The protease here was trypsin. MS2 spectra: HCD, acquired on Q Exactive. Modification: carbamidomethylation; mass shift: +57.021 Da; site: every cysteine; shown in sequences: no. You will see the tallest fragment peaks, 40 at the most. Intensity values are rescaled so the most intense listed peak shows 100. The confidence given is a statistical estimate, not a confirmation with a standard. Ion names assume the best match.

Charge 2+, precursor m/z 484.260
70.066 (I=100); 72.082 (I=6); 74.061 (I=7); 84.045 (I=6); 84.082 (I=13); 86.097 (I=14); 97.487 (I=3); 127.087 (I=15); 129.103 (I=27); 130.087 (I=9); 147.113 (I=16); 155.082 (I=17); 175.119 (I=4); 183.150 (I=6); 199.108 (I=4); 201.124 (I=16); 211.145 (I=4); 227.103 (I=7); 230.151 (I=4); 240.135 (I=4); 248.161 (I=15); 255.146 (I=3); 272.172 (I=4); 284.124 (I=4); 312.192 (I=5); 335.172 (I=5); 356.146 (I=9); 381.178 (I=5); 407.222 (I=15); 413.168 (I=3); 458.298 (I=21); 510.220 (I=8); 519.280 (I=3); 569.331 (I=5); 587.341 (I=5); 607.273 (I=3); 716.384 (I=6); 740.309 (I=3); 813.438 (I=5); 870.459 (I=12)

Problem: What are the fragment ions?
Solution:
147.113  y1 +K
248.161  y2 +T
458.298  y4 +PI
587.341  y5 +E
716.384  y6 +E
813.438  y7 +P
407.222  y7++
870.459  y8 +G
155.082  b2 +PG
381.178  b4 +PE
510.220  b5 +E
607.273  b6 +P
129.103  y1-H2O
130.087  y1-NH3
230.151  y2-H2O
569.331  y5-H2O
127.087  a2
183.150  int PI-CO
199.108  int PE-CO
211.145  int PI
227.103  int PE
284.124  int GPE
312.192  int PIT
356.146  int PEE
413.168  int GPEE
70.066  imm. P
74.061  imm. T
84.045  imm. E-H2O
84.082  imm. K-NH3
86.097  imm. L/I

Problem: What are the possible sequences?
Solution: PGPEEPITK 0.99

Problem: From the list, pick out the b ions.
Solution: b2, b4, b5 and b6.